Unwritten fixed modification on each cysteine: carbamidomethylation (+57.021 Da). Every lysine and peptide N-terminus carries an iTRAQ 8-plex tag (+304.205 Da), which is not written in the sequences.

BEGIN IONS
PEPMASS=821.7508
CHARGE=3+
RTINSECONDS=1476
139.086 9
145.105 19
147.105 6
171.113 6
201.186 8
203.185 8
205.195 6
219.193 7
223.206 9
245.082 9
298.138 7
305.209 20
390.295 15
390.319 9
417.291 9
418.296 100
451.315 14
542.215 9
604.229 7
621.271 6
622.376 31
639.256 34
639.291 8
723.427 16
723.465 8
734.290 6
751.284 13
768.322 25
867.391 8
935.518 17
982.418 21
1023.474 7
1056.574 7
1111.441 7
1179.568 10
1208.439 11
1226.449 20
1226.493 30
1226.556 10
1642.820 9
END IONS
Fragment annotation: 451.32 y1 +K; 622.38 y3 +GN; 723.43 y4 +T; 935.52 y6 +DP; 1179.57 y8 +DE; 1023.47 y16^2; 418.30 b1 +L; 1056.57 b7; 390.30 a1; 542.22 PNTND internal; 305.21 tag ion
Possible identities:
1. LPPNTNDEVDEDPTGNK - probable, 90%
Molecular formula: C90[13C]14H167N27[15N]2O39
Calculated mass: 2462.2386 Da
Precursor error: -3.3 ppm
Explained intensity: 42%
Bond coverage: 7 of 16
From protein: Splicing factor 3B subunit 3 (SF3B3, M3WBJ5)
Protein's organism: Felis catus

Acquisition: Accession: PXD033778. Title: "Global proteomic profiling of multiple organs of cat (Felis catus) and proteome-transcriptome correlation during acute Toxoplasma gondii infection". Source species: Felis catus. Recorded for this sample: time: 7 days post-infection. Cleavage enzyme: trypsin. What were the spectra measured on? TripleTOF 5600.